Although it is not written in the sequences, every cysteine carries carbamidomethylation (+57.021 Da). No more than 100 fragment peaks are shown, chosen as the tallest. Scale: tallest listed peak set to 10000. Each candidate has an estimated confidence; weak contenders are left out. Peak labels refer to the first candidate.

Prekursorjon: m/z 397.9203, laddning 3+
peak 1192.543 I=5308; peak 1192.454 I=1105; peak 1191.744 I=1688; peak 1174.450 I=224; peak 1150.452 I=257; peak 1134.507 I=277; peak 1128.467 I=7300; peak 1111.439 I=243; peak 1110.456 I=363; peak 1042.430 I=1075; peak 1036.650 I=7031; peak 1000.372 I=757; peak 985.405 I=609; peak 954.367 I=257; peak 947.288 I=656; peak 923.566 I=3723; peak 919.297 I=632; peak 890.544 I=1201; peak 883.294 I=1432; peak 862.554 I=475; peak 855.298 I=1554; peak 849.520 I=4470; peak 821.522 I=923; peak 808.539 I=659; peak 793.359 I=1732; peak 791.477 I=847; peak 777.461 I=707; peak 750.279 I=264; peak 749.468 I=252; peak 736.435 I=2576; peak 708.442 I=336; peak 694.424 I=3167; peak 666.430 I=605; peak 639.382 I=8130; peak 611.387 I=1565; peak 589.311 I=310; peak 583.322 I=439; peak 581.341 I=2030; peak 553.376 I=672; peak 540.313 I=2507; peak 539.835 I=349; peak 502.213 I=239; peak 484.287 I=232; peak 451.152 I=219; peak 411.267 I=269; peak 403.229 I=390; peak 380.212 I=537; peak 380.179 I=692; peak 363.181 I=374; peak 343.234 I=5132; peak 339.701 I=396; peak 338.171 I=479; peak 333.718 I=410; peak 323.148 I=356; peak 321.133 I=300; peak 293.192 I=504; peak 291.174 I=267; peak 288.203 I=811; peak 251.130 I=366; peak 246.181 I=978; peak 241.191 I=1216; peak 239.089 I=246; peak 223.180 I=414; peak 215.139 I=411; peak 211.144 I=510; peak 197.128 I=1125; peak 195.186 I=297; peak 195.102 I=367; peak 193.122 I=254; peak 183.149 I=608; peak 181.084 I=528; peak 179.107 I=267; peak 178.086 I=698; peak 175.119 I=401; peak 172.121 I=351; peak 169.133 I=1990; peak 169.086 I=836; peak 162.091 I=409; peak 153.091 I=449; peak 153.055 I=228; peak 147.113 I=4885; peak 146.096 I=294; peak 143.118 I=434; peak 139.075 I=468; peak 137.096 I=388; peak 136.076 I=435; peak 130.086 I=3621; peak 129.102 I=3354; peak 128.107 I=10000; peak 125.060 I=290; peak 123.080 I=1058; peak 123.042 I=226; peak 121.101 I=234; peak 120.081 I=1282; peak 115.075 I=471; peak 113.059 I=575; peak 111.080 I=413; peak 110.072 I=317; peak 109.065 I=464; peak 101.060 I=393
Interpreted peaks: 147.113 = y1, 246.181 = y2, 343.234 = y3, 172.121 = y3^2, 553.376 = y5, 808.539 = y7, 923.566 = y8, 1036.650 = y9, 540.313 = b4, 639.382 = b5, 736.435 = b6, 849.520 = b7, 129.102 = y1-H2O, 130.086 = y1-NH3, 128.107 = a1, 241.191 = a2, 611.387 = a5, 708.442 = a6, 821.522 = a7, 1191.744 = parent, 169.133 = internal VP-CO, 183.149 = internal PI-CO, 197.128 = internal VP, 211.144 = internal PI, 484.287 = internal LDRV
Proposed sequence: (ac)-LLDRVPIPVK (prob. 55%); alternatively something unlisted (prob. 45%)

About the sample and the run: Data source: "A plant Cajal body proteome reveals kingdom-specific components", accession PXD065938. This sample is of Nicotiana benthamiana origin. The sample: material: leaf nuclear fractions and isolated Cajal bodies; extract: fluorescence-activated sorted nuclei and particles, crosslink reversed; method: label-free, Orbitrap Exploris 480, top20 HCD; pooled peak list. The digestion used trypsin. The software merged each recognised isotope cluster into one peak at charge 1.